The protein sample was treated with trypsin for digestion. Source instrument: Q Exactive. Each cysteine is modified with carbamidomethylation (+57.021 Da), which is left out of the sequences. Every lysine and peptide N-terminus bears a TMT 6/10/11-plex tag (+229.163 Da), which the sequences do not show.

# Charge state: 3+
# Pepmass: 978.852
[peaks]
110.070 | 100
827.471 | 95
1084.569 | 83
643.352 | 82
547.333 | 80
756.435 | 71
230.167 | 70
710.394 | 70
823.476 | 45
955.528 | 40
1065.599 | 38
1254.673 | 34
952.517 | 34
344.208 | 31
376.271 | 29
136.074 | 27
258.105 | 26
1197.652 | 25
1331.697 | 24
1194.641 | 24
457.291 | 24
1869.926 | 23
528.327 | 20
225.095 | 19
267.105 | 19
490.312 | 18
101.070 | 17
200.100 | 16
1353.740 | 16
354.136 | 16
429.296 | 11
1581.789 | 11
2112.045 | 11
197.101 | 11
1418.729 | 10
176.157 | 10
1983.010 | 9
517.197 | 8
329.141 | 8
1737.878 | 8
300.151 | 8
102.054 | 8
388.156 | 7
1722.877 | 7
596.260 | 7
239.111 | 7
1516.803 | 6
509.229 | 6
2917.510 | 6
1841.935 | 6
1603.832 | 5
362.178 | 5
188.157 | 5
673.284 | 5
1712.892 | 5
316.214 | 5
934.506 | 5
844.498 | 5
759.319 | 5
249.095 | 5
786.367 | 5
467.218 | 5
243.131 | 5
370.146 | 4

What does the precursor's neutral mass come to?
Applying (m/z − 1.00728) × 3 yields 2933.534 Da.

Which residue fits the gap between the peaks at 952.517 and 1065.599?
The difference is 113.082, which corresponds to leucine or isoleucine (L/I), residue mass 113.084.

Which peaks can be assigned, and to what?
376.271 y1 +K; 490.312 y2 +N; 547.333 y3 +G; 710.394 y4 +Y; 823.476 y5 +L; 952.517 y6 +E; 1065.599 y7 +L; 1194.641 y8 +E; 1331.697 y9 +H; 1418.729 y10 +S; 1581.789 y11 +Y; 1737.878 y13 +GV; 344.208 b1 +N; 457.291 b2 +I; 528.327 b3 +A; 643.352 b4 +D; 756.435 b5 +L; 827.471 b6 +A; 955.528 b7 +Q; 1084.569 b8 +E; 1197.652 b9 +I; 1254.673 b10 +G; 1353.740 b11 +V; 1516.803 b12 +Y; 1603.832 b13 +S; 1869.926 b15 +HE; 1983.010 b16 +L; 2112.045 b17 +E; 934.506 y6-H2O; 1722.877 b14-H2O; 316.214 a1; 429.296 a2; 1841.935 a15; 197.101 SH-CO internal; 200.100 AQ internal; 225.095 SH internal; 239.111 HE-CO internal; 243.131 EI internal; 249.095 HE-H2O internal; 258.105 QE internal; 267.105 HE internal; 300.151 IAD internal; 329.141 AQE internal; 354.136 SHE internal; 370.146 YSH-H2O internal; 388.156 YSH internal; 467.218 SHEL internal; 509.229 HELE internal; 517.197 YSHE internal; 101.070 imm(Q); 102.054 imm(E); 110.070 imm(H); 136.074 imm(Y); 230.167 cleaved tag

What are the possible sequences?
NIADLAQEIGVYSHELELYGNK
Probability: 99%

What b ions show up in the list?
b1, b2, b3, b4, b5, b6, b7, b8, b9, b10, b11, b12, b13, b15, b16 and b17.

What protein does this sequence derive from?
C-1-tetrahydrofolate synthase, cytoplasmic (NEMVEDRAFT_v1g158170, A7RG51), residues 331 to 352.

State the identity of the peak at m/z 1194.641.
The ion at m/z 1194.641 is y8, corresponding to the last 8 residues (ELELYGNK), charge 1+.

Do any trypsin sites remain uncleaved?
Zero missed sites.